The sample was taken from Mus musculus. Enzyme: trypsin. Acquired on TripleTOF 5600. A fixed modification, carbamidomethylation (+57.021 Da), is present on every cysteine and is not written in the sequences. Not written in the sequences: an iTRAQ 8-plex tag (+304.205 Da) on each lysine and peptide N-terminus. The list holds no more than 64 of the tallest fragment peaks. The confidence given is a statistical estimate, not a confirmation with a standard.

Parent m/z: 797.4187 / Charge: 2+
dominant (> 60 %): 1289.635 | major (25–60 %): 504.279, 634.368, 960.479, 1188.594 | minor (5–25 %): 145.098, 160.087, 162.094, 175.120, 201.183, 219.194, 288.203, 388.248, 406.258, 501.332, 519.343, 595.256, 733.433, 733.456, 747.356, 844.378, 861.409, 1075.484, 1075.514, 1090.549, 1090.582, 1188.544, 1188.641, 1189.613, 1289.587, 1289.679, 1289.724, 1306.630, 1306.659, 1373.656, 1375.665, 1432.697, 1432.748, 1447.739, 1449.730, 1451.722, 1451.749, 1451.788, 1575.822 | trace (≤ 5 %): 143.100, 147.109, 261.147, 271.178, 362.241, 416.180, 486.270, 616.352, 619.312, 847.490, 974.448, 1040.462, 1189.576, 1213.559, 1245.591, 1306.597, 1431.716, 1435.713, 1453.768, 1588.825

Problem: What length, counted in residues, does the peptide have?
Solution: Residue count: 11.

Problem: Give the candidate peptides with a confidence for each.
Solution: TLDVNQDSELR
Conf.: 0.99
Other candidates: -

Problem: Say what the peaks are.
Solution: y_1+ (175.12); y_2-NH3+ (271.18); y_2+ (288.20); b_1+ (406.26); y_4-H2O+ (486.27); b_2-H2O+ (501.33); y_4+ (504.28); b_2+ (519.34); b_3-H2O+ (616.35); y_5+ (619.31); b_3+ (634.37); b_4+ (733.43); y_6+ (747.36); y_7-NH3+ (844.38); b_5+ (847.49); y_7+ (861.41); y_8+ (960.48); y_9+ (1075.51); b_7+ (1090.58); y_10+ (1188.59); b_9-NH3+ (1289.64); b_9+ (1306.63)

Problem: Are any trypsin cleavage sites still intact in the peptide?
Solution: No, none.